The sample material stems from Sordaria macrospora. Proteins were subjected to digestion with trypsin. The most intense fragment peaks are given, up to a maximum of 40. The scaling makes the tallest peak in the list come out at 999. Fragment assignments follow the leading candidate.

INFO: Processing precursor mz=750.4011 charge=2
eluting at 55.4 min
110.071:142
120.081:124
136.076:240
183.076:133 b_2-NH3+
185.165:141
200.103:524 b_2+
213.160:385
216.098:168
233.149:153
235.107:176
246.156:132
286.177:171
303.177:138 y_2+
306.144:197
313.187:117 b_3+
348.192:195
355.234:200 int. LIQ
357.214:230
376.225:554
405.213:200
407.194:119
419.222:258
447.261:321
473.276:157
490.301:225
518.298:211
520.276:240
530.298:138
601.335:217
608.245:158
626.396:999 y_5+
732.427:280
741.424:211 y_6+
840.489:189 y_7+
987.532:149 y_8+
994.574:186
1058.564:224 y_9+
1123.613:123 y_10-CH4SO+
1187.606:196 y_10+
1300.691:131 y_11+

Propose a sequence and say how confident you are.
  AQLEAM[+15.9949]VDPLIQR - 0.99

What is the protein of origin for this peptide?
Iron-sulfur cluster biogenesis chaperone, mitochondrial (SMACR_03781, A0A8S8ZHR6), residues 341 to 353.

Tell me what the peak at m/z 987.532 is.
That peak, m/z 987.532, is y_8+: the last 8 residues (MVDPLIQR), charge 1+.